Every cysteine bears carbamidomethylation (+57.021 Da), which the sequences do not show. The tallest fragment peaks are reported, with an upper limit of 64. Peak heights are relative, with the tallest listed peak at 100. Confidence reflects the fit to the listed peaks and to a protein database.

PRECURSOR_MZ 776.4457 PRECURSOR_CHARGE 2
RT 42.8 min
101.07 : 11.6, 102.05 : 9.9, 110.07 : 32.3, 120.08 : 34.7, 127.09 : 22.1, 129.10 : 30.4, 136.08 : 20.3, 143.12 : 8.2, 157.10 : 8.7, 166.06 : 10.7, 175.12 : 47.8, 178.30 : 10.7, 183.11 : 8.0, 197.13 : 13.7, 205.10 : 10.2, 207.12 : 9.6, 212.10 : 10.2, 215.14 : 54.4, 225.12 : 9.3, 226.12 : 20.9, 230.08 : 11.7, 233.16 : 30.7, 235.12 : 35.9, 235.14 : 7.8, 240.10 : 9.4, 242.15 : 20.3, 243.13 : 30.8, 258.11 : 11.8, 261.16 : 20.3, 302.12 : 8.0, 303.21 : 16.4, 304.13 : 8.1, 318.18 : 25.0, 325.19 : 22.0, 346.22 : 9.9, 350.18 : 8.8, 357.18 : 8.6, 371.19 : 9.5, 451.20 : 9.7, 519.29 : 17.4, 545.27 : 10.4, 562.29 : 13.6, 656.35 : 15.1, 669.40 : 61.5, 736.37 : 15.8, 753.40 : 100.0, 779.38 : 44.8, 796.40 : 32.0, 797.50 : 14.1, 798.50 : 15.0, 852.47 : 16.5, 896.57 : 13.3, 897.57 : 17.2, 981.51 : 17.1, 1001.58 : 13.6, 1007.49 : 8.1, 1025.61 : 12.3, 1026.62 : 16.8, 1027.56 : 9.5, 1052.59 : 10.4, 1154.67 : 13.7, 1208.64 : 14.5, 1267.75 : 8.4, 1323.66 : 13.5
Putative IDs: none found
Precursor neutral mass: 1550.877 Da

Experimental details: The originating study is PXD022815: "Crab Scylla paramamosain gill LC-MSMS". Species sampled: Scylla paramamosain. The protein sample was treated with trypsin for digestion. MS instrument: Orbitrap Fusion Lumos | fragmentation: HCD.